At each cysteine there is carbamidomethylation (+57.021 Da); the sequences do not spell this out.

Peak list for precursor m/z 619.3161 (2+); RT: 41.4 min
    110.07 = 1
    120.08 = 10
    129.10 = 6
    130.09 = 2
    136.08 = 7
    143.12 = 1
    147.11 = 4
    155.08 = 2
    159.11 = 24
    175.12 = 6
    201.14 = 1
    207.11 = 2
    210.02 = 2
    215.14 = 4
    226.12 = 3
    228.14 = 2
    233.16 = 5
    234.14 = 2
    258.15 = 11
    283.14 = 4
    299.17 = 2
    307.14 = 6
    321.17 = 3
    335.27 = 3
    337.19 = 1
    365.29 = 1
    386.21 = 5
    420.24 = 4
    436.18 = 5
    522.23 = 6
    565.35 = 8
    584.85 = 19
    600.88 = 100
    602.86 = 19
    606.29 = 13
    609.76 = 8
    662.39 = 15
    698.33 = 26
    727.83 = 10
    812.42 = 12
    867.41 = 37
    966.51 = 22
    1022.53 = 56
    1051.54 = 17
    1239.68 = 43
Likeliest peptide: SVAIFNGLECK
ID confidence: 0.99
Competing matches: none in contention
Modifications: only the fixed ones | Chemical formula: C54H88N14O17S | Error: +0.3 ppm | Intensity explained: 20% | Bonds covered: 7 of 10 | Protein: Histone deacetylase interacting domain-containing protein (CHLRE_03g180800v5, A0A2K3DXQ9) | Protein positions: 1107-1117 | Organism: Chlamydomonas reinhardtii | Order not shown by the fragments: S1-V2, F5-N6, G7-L8
Peak labels: 120.08 immonium F, 129.10 y1-H2O, 130.09 y1-NH3, 147.11 y1, 258.15 b3, 307.14 y2, 436.18 y3, 606.29 y5, 867.41 y7, 1051.54 y9

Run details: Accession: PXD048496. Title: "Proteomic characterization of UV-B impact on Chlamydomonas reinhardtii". The sample under study is from Chlamydomonas reinhardtii. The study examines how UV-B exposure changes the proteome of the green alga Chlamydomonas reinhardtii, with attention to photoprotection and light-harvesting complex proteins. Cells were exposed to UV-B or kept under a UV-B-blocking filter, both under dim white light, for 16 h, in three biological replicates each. Sample conditions: material: cells, membrane-enriched pellet; treatment: UV-B; time: 16 h; medium: High Salt Medium. Digestion was done with trypsin. These spectra were measured on Q Exactive HF.